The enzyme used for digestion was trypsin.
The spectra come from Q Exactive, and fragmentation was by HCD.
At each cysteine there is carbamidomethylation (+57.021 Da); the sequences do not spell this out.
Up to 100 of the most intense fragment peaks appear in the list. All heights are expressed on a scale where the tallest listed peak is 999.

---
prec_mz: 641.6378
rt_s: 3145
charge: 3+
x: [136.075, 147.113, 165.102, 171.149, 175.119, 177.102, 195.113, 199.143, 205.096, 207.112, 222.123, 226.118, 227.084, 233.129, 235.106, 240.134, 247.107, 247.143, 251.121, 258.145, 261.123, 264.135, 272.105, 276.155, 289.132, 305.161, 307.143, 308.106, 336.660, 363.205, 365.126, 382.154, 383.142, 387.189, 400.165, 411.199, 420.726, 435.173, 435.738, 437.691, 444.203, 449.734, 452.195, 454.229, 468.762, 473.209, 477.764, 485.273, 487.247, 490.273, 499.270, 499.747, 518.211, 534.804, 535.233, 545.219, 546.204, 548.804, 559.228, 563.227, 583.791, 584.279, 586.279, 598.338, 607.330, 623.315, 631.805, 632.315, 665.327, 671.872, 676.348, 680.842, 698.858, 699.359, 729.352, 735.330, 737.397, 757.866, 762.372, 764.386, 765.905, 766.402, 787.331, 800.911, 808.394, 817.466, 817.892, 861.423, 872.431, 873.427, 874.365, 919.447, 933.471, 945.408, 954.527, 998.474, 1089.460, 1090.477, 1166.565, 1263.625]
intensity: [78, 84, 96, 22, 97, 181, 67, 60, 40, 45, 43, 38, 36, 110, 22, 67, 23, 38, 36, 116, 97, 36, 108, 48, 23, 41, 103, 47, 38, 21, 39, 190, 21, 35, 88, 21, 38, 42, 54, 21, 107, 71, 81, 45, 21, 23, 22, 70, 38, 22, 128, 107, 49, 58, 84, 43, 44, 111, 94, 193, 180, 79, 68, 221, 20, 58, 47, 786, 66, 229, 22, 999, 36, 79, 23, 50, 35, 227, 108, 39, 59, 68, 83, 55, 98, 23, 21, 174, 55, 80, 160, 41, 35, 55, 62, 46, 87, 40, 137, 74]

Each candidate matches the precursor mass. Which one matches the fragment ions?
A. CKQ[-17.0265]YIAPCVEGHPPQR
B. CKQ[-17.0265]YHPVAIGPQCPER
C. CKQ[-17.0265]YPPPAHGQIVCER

Choose C, CKQ[-17.0265]YPPPAHGQIVCER. The matched b and y ions number 7 for A, 7 for B and 15 for C.

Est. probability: 90%
Labelled peaks:
ion	m/z
imm(Y)	136.075
y1	175.119
int PP	195.113
int YP-CO	233.129
int KQ[-17.0265]	240.134
int YP	261.123
b2-NH3	272.105
b2	289.132
b3-H2O	382.154
b3-NH3	383.142
b3	400.165
y8^2+	499.747
a4	535.233
b4-H2O	545.219
b4-NH3	546.204
b4	563.227
y10^2+	583.791
y11-H2O^2+	623.315
y11^2+	632.315
y5	676.348
y12^2+	680.842
y13^2+	762.372
y14^2+	817.892
y7	861.423
y15-NH3^2+	873.427
y8	998.474
y10	1166.565
y11	1263.625